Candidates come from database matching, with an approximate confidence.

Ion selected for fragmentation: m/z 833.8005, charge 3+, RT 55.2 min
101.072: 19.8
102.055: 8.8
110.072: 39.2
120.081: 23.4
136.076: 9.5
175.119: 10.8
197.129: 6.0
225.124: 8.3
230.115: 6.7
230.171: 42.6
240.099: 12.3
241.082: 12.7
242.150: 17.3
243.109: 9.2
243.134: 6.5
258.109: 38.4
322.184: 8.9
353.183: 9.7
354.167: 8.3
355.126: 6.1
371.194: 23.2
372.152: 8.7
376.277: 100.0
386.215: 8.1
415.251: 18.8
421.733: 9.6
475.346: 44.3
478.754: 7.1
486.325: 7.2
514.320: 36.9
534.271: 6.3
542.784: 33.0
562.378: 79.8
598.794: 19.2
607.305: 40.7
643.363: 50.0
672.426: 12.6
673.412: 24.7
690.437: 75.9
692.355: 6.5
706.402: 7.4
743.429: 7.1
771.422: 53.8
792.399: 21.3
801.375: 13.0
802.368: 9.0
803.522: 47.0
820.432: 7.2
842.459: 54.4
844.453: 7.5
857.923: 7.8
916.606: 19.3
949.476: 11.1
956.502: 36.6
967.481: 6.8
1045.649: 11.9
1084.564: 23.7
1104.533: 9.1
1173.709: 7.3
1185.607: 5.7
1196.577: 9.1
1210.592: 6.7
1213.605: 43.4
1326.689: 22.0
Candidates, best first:
1. (+229.16)-GQVEQANQELQELIQSVK(+229.16)	99%
Calculated monoisotopic mass: 2498.3746 Da
Mass error: +2.0 ppm
Cleavages seen: 16 of 17
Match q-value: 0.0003
Protein's organism: Homo sapiens
Order not shown by the fragments: G1-Q2
Peak assignments:
376.277  y1
562.378  y3
690.437  y4
842.459  b6
771.422  b5
643.363  b4
803.522  y5
475.346  y2
1213.605  b9
230.171  cleaved tag
258.109  internal EQ
514.320  b3
956.502  b7
673.412  y4-NH3
1084.564  b8
371.194  internal QEL
1326.689  b10
101.072  imm(Q)
916.606  y6
415.251  b2
242.150  internal LQ
672.426  y4-H2O
240.099  internal EQ-H2O
1045.649  y7
353.183  internal QEL-H2O
243.109  internal NQ
1196.577  b9-NH3
102.055  imm(E)
372.152  internal NQE
225.124  internal EL-H2O
1173.709  y8
486.325  a3
743.429  a5
230.115  internal EQ-CO
243.134  internal EL
1185.607  a9

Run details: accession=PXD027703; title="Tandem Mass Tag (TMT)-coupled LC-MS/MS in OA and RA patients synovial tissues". Origin (species): Homo sapiens. The sample: run type: fraction series; material: synovial tissue; mixed groups: rheumatoid arthritis pools and osteoarthritis pools; extract: high pH reversed-phase peptide fraction. The enzyme used for digestion was trypsin. MS2 spectra: HCD, acquired on Q Exactive.